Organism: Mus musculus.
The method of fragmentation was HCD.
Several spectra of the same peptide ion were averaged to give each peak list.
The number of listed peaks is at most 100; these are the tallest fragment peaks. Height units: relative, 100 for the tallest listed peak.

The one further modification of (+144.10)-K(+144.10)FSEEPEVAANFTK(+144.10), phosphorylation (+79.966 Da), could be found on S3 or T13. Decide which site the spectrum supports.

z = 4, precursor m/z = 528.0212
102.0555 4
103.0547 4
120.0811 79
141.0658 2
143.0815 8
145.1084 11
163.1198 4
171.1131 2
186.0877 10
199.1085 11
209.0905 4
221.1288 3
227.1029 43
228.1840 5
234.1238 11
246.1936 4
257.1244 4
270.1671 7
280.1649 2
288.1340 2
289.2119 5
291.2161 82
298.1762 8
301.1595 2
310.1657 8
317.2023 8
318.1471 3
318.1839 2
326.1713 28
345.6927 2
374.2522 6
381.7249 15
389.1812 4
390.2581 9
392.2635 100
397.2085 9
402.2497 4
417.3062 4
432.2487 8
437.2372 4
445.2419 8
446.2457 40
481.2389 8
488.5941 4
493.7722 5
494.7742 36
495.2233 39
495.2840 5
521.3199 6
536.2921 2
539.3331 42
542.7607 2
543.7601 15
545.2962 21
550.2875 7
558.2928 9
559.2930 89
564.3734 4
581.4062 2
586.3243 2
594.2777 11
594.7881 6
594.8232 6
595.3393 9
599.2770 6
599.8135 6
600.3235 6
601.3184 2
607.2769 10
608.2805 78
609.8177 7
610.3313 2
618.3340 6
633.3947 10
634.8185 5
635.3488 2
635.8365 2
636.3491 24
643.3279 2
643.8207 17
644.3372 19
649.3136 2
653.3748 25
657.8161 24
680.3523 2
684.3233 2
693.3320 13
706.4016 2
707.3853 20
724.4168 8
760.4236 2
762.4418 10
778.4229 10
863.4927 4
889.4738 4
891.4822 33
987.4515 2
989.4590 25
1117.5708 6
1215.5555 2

Supporting ion data: y2 at 392.2635, y3 at 539.3331 and b7 2+ at 608.2805. Fit: S3, not T13. Assigned site S3: (+144.10)-K(+144.10)FS(+79.97)EEPEVAANFTK(+144.10).

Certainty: 0.99
Peak labels: 102.0555 -> Imm-E; 120.0811 -> Imm-F; 143.0815 -> internal-AA; 145.1084 -> intact tag; 171.1131 -> internal-VA; 186.0877 -> internal-AN; 199.1085 -> internal-EP-CO; 209.0905 -> internal-EP-H2O; 227.1029 -> internal-EP; 257.1244 -> internal-AAN; 270.1671 -> y3 2+; 291.2161 -> y1; 317.2023 -> b3-H3PO4 2+; 318.1839 -> y4-H2O 2+; 326.1713 -> internal-PEV; 374.2522 -> y2-H2O; 381.7249 -> b4-H3PO4 2+; 392.2635 -> y2; 397.2085 -> internal-PEVA; 417.3062 -> b1; 446.2457 -> b5-H3PO4 2+; 494.7742 -> b6-H3PO4 2+; 495.2840 -> b6-H3PO4 2+ 13C; 521.3199 -> y3-H2O; 539.3331 -> y3; 543.7601 -> b6 2+; 559.2930 -> b7-H3PO4 2+; 564.3734 -> b2; 599.2770 -> b7-H2O 2+; 608.2805 -> b7 2+; 633.3947 -> b3-H3PO4; 636.3491 -> y4-NH3; 653.3748 -> y4; 657.8161 -> b8 2+; 684.3233 -> b9-H2O 2+; 693.3320 -> b9 2+; 706.4016 -> y5-H2O; 707.3853 -> y5-NH3; 724.4168 -> y5; 762.4418 -> b4-H3PO4; 778.4229 -> y6-NH3; 891.4822 -> b5-H3PO4; 989.4590 -> b5; 1117.5708 -> b7-H3PO4; 1215.5555 -> b7